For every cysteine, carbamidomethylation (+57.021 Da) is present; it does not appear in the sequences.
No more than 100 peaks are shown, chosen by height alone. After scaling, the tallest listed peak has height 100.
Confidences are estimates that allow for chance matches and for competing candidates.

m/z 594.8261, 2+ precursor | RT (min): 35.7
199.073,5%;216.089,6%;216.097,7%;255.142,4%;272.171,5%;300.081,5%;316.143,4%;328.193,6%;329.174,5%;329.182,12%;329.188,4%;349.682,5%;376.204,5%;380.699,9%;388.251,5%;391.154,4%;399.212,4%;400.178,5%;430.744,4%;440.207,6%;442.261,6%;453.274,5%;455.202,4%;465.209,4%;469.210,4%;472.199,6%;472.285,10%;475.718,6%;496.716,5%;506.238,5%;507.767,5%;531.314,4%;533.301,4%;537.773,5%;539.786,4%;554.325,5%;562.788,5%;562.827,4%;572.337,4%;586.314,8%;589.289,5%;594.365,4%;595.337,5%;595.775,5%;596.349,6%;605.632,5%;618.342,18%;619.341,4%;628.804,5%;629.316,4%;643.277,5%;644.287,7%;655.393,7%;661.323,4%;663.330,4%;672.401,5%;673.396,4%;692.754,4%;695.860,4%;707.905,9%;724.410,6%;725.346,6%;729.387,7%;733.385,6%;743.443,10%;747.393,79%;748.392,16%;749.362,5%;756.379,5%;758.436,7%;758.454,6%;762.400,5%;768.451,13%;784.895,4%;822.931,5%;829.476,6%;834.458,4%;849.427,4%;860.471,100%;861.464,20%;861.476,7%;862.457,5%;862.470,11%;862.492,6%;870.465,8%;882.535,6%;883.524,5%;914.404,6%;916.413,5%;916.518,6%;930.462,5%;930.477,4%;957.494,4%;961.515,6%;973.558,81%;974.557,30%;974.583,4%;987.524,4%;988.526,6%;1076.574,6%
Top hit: SQILEETAGLK - confident, 98%
Modifications: none; Formula: C51H89N13O19; Monoisotopic mass: 1187.6398 Da; Precursor error: -1.8 ppm; Organism: Candidatus Lokiarchaeum
Peaks accounted for:
199.073,b2-NH3
216.097,b2
329.182,b3
388.251,y4
430.744,y8++
442.261,b4
472.285,y5-NH3
586.314,precursor-NH3++
618.342,y6
619.341,y6 M+1
729.387,y7-H2O
747.393,y7
748.392,y7 M+1
860.471,y8
861.476,y8 M+1
973.558,y9
974.557,y9 M+1

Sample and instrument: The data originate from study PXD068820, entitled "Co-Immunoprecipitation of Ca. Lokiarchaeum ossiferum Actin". The sample is from Candidatus Lokiarchaeum ossiferum. Digestion of the proteins employed trypsin. MS instrument: timsTOF HT.